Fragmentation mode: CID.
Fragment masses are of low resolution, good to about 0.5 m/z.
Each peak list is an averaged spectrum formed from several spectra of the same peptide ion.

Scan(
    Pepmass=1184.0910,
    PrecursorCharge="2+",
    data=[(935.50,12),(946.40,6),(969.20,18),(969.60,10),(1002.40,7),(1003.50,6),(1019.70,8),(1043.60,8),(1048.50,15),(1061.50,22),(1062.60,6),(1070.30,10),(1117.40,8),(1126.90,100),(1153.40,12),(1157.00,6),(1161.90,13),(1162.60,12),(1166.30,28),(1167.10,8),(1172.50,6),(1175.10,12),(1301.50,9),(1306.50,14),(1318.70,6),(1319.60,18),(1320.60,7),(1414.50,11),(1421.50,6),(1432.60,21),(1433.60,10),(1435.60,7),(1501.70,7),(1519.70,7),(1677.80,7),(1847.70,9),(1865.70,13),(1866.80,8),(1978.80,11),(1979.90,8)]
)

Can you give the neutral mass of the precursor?
M = (m/z − 1.00728) × 2 = 2366.167 Da.

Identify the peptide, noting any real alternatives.
EVTTPYVRDEELSC(+57.02)SVLELK (prob. 0.99)

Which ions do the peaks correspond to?
935.50 [y8] | 1048.50 [y9] | 1306.50 [y11] | 1421.50 [y12] | 969.20 [y16(2+)] | 1019.70 [y17(2+)] | 1070.30 [y18(2+)] | 946.40 [b8] | 1061.50 [b9] | 1319.60 [b11] | 1432.60 [b12] | 1519.70 [b13] | 1865.70 [b16] | 1978.80 [b17] | 1043.60 [b9-H2O] | 1172.50 [b10-H2O] | 1301.50 [b11-H2O] | 1414.50 [b12-H2O] | 1501.70 [b13-H2O] | 1847.70 [b16-H2O] | 1162.60 [a10] | 1175.10 [prec-H2O(2+)] | 1062.60 [b9 iso1] | 1320.60 [b11 iso1] | 1433.60 [b12 iso1] | 1866.80 [b16 iso1] | 1979.90 [b17 iso1]

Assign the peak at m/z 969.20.
m/z 969.20 is due to y16(2+), that is, the last 16 residues (PYVRDEELSCSVLELK), charge 2+.

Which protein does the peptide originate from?
Serine protease inhibitor 2.1 (P09005), residues 44 to 63; number of other genes with the same peptide: 1.